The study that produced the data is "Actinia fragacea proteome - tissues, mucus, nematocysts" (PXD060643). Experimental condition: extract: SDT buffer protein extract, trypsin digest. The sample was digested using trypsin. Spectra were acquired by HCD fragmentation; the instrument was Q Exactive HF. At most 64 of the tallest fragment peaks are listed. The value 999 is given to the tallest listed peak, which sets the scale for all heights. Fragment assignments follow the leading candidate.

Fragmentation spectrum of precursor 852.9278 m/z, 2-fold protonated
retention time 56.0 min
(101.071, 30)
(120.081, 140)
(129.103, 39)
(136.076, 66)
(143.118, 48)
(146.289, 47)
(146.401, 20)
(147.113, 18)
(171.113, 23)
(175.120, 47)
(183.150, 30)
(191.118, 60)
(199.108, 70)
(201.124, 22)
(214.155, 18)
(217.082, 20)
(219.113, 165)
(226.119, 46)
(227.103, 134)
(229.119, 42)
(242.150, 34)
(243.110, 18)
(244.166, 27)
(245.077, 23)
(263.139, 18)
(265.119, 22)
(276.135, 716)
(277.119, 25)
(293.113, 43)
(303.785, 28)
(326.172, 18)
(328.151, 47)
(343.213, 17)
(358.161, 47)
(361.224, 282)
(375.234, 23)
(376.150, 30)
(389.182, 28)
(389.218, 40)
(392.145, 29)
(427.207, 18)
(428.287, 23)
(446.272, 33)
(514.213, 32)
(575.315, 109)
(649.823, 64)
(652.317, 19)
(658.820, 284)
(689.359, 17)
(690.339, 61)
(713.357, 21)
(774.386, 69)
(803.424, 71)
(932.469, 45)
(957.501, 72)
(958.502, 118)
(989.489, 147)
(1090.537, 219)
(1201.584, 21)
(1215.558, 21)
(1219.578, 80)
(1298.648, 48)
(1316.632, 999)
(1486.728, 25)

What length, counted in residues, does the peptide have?
The peptide has 16 residues.

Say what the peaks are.
175.120: y1 +R | 375.234: y3 +TV | 446.272: y4 +A | 575.315: y5 +E | 690.339: y6 +D | 803.424: y7 +I | 932.469: y8 +E | 989.489: y9 +G | 1090.537: y10 +T | 1219.578: y11 +E | 1316.632: y12 +P | 658.820: y12²⁺ | 1486.728: y14 +GL | 219.113: b2 +FA | 276.135: b3 +G | 389.218: b4 +L | 191.118: a2 | 361.224: a4 | 143.118: internal GL-CO | 171.113: internal GL | 199.108: internal PE-CO | 201.124: internal TV | 217.082: internal DE-CO | 227.103: internal PE | 229.119: internal ID | 242.150: internal AGL | 245.077: internal DE | 328.151: internal PET | 358.161: internal EID | 514.213: internal PETGE | 120.081: immonium F

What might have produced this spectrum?
FAGLPETGEIDEATVR (99%)

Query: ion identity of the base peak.
m/z 1316.632 represents y12, namely the last 12 residues (PETGEIDEATVR), charge 1+.

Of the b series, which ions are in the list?
b2, b3 and b4.